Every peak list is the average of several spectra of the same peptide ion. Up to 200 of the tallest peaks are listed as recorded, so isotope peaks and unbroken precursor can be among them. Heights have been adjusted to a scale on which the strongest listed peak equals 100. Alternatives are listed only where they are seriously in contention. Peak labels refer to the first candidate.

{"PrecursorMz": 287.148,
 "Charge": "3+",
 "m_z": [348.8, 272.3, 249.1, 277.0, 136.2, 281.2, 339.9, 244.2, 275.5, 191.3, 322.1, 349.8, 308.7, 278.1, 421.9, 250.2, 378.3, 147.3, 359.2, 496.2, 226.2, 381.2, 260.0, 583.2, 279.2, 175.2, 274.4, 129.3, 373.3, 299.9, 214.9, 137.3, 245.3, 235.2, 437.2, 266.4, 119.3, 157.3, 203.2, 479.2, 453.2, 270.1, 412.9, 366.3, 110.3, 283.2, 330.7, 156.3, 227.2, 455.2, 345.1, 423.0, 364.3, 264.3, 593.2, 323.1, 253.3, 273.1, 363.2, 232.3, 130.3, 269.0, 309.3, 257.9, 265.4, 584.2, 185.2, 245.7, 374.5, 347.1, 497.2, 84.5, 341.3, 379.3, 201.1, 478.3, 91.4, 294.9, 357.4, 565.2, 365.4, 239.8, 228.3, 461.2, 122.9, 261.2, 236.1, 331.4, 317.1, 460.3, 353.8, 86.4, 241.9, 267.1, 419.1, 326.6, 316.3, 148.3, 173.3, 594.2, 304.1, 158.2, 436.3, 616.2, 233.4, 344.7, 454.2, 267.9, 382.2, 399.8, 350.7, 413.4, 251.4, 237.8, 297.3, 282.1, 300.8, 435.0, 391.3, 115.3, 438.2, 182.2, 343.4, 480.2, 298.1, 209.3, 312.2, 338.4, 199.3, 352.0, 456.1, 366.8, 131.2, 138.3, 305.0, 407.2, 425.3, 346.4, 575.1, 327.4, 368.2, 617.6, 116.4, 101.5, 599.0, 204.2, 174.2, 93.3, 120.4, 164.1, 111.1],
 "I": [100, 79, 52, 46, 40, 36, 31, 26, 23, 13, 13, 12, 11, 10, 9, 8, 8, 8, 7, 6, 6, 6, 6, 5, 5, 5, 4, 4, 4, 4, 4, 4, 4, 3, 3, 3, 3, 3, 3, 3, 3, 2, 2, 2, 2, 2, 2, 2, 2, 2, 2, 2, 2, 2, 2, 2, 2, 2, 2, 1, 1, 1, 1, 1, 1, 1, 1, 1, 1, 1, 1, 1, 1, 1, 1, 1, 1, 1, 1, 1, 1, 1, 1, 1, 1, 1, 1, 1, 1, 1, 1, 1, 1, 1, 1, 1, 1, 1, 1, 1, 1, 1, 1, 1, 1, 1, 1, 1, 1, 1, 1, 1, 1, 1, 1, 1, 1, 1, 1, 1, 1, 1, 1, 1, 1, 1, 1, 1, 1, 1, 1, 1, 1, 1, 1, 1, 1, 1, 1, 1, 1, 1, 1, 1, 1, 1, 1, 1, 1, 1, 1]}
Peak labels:
- 244.2: y2
- 381.2: y3
- 191.3: y3++
- 496.2: y4
- 583.2: y5
- 348.8: y6++
- 277.0: b2
- 479.2: b4
- 308.7: b5++
- 249.1: a2 or y4++
- 281.2: p-H2O+++
- 136.2: immonium Y
- 382.2: y3 M+1
- 480.2: b4 M+1
- 497.2: y4 M+1
- 584.2: y5 M+1
Best candidate: YLSDHPK
Est. probability: 99%
PTMs: none; Formula: C39H58N10O12; Explained intensity: 48%; Bonds covered: 5 of 6

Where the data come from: The analysed material came from Escherichia coli. The spectra were recorded with CID fragmentation. Fragment m/z values are accurate only to about 0.5.